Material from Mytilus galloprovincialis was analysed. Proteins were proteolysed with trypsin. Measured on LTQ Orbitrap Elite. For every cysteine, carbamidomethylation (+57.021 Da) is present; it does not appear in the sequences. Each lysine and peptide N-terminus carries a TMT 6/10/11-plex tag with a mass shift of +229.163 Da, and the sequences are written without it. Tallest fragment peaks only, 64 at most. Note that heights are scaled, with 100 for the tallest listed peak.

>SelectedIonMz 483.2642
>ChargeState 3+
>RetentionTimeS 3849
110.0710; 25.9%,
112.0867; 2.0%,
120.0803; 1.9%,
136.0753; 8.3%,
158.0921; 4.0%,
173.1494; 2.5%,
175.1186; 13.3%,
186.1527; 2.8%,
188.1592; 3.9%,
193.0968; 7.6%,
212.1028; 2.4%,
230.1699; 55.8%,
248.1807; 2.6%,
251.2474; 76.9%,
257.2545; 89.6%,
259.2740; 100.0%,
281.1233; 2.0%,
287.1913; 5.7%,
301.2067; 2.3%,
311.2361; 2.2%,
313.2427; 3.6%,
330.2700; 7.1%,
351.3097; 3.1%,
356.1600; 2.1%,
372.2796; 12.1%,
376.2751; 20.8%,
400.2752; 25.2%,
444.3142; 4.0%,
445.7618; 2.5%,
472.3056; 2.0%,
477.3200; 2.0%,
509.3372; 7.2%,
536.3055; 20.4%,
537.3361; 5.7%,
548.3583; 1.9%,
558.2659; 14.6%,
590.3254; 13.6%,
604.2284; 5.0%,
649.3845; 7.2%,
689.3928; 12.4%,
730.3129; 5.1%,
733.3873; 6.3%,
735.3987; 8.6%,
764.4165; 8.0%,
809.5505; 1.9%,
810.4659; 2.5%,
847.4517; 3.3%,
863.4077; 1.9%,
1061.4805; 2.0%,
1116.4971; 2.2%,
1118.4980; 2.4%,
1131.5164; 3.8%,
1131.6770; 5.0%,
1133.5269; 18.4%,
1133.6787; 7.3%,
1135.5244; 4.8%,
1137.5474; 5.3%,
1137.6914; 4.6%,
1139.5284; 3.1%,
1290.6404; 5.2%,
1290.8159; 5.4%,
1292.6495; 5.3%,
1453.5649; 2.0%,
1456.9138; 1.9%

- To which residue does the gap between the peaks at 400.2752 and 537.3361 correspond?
  For a gap of 137.0609, the match is histidine (H), with residue mass 137.0589.

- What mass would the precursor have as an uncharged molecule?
  1446.771 Da, calculated as (m/z − 1.00728) × 3.

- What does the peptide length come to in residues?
  Residues: 8.

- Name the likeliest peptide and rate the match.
  GLHM[+15.9949]DLCK
Probability correct: 99%

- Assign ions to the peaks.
    110.07 imm(H)
  230.17 cleaved tag
  287.19 b1
  372.28 a2
  376.28 y1
  400.28 b2
  509.34 a3
  536.31 y2
  537.34 b3
  649.38 y3
  735.40 b5-CH4SO
  764.42 y4
  847.45 y5-CH4SO

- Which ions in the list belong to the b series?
  b1, b2 and b3.

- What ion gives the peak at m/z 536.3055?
  The peak at m/z 536.3055 is the ion y2, which here means the last 2 residues (CK), charge 1+.

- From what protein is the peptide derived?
  Uncharacterized protein (MGAL_10B069791, A0A8B6BP72), residues 42 to 49.